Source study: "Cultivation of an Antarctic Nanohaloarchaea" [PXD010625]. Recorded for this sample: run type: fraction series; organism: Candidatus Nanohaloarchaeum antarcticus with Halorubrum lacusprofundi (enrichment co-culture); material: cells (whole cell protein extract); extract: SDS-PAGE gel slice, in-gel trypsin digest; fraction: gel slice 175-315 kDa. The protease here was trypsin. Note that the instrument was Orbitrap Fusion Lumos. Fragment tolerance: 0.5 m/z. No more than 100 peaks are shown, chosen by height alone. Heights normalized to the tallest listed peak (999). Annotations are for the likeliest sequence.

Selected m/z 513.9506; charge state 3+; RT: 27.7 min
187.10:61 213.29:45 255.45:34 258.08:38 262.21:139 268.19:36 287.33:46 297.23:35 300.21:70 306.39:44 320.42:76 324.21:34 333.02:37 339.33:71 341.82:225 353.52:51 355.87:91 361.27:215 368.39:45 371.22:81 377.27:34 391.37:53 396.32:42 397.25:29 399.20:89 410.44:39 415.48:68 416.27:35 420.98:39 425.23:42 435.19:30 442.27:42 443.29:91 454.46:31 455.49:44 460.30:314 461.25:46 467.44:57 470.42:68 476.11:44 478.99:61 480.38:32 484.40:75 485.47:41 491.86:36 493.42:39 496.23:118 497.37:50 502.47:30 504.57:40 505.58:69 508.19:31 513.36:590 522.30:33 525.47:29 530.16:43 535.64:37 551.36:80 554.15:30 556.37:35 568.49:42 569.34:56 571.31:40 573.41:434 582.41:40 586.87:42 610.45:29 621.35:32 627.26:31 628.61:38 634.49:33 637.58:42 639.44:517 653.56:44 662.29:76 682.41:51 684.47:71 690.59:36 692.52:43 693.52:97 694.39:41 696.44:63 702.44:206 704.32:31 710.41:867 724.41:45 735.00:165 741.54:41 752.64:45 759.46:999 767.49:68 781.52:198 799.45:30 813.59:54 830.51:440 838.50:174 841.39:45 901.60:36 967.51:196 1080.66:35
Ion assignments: 262.21 [y2 +DK]; 361.27 [y3 +V]; 460.30 [y4 +V]; 573.41 [y5 +L]; 702.44 [y6 +E]; 759.46 [y7 +G]; 830.51 [y8 +A]; 901.60 [y9 +A]; 693.52 [y14²⁺]; 268.19 [b3 +GPL]; 396.32 [b4 +K]; 639.44 [b7 +GDA]; 710.41 [b8 +A]; 355.87 [b8²⁺]; 781.52 [b9 +A]; 838.50 [b10 +G]; 967.51 [b11 +E]; 1080.66 [b12 +L]; 443.29 [y4-NH3]; 551.36 [b6-NH3]; 621.35 [b7-H2O]; 461.25 [y4 iso1]
First choice: GPLKGDAAAGELVVDK (99%)
Modifications: none; Chemical formula: C67H114N18O23; Calculated mass: 1538.8304 Da; Precursor error: -0.3 ppm; Matched intensity: 54%; Cleavages seen: 11 of 15; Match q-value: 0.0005; Observed mass: 1538.830 Da; Order taken from the database: G1-P2, G5-A7, D15-K16